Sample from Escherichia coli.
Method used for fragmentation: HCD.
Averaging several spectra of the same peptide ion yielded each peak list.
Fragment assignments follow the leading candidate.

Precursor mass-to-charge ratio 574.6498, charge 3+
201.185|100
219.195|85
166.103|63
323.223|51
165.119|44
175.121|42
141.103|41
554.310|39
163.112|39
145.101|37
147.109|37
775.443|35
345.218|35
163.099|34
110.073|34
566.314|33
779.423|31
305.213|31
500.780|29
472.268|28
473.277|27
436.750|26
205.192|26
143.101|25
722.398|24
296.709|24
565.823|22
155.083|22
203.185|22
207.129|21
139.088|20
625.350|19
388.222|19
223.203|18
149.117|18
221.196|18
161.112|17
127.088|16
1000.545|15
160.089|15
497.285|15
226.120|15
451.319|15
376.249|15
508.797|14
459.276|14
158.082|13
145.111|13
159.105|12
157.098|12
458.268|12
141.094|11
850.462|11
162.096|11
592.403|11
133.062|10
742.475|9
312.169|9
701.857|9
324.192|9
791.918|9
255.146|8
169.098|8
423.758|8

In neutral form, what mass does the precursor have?
1720.928 Da, calculated as (m/z − 1.00728) × 3.

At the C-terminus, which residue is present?
It is arginine (R).

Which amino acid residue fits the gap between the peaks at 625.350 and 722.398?
It works out to 97.048, which fits proline (P) (residue mass 97.053).

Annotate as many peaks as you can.
175.12,y1
226.12,int. AGP
255.15,y2-NH3
305.21,intact tag
312.17,y3-NH3
324.19,b3 2+
388.22,b5 2+
436.75,b6 2+
472.27,b7 2+
497.29,y5
500.78,b8 2+
554.31,y6
625.35,y7
722.40,y8
775.44,b5
779.42,y9
850.46,y10
1000.55,b8

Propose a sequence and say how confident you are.
[+304.2054]-RGEAGPAGPAGPAGPR, very strong, 99%

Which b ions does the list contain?
b3, b5, b6, b7 and b8.

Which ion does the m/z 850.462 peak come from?
Ion y10 is the peak at m/z 850.462: the last 10 residues (AGPAGPAGPR), charge 1+.